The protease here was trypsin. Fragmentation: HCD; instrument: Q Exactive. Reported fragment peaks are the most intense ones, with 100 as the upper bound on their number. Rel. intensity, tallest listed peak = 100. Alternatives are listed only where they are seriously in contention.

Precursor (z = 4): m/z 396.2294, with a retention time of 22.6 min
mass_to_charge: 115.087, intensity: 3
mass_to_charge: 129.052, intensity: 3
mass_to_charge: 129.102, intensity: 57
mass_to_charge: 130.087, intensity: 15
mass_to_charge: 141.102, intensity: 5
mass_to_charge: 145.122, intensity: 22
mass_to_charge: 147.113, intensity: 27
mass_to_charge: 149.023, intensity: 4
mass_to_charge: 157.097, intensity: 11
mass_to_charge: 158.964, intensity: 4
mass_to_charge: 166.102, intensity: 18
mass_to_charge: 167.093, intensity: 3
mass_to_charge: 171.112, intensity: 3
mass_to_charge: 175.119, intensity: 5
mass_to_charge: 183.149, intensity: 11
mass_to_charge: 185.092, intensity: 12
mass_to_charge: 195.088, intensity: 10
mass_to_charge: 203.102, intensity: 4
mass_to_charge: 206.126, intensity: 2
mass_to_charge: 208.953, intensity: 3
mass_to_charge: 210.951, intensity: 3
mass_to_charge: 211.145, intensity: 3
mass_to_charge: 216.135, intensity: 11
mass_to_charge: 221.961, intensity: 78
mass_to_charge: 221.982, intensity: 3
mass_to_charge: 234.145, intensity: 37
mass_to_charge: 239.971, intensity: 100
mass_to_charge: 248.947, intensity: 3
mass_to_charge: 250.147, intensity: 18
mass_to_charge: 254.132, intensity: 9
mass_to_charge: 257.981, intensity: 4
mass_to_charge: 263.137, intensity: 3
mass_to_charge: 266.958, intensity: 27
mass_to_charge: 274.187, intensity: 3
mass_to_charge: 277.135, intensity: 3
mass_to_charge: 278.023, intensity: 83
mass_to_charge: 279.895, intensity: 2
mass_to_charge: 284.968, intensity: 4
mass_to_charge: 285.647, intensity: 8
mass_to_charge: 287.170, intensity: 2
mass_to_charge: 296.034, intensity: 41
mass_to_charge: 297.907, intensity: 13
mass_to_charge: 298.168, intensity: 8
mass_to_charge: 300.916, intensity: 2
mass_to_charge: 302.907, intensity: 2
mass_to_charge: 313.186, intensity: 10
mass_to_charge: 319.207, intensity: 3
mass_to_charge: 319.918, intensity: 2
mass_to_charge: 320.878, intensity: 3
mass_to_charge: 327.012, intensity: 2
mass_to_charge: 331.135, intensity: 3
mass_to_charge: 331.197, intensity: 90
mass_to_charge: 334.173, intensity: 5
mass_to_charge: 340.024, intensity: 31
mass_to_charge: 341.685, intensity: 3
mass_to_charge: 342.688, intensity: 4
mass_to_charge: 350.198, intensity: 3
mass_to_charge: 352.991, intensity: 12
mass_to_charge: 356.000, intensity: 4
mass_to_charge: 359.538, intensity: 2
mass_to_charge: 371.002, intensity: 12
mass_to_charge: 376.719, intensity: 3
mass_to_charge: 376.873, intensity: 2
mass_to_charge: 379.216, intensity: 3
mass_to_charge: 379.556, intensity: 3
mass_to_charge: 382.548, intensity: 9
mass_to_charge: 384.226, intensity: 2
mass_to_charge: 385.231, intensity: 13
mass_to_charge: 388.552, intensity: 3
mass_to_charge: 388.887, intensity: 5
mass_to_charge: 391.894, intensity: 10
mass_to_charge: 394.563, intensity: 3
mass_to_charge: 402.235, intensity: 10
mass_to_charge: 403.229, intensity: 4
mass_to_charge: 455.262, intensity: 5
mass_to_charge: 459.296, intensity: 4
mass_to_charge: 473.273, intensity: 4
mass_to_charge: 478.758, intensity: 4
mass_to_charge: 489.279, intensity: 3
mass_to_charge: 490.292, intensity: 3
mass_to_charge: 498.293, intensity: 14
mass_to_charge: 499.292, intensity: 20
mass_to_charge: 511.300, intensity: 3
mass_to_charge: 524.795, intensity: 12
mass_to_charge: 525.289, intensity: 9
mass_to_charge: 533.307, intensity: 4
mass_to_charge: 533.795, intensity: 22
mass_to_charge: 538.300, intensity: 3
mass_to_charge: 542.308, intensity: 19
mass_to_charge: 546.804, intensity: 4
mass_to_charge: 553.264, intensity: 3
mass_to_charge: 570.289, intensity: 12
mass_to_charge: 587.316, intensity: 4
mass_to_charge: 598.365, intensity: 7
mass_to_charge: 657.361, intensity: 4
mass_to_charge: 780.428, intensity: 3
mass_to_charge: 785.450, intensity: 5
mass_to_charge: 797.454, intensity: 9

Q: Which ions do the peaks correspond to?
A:
147.11 y1
234.15 y2
331.20 y3
166.10 y3 2+
402.24 y4
499.29 y5
250.15 y5 2+
657.36 y7
785.45 y8
498.29 y10 2+
129.10 b2 2+
473.27 b4
587.32 b5
342.69 b6 2+
797.45 b7
542.31 b10 2+
130.09 y1-NH3
216.14 y2-H2O
313.19 y3-H2O
157.10 y3-H2O 2+
384.23 y4-H2O
546.80 y11-NH3 2+
455.26 b4-H2O
570.29 b5-NH3
285.65 b5-NH3 2+
334.17 b6-NH3 2+
780.43 b7-NH3
533.31 b10-H2O 2+
533.80 b10-NH3 2+
183.15 int(PI-CO)
185.09 int(SP)
211.15 int(PI)
287.17 int(KAS)

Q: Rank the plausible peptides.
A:
1. KKSENPIKASPAPSK (very strong, 99%)

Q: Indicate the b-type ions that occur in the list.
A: b2, b4, b5, b6, b7 and b10.

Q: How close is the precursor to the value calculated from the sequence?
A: The error is -0.1 ppm relative to the theoretical m/z of 396.2294.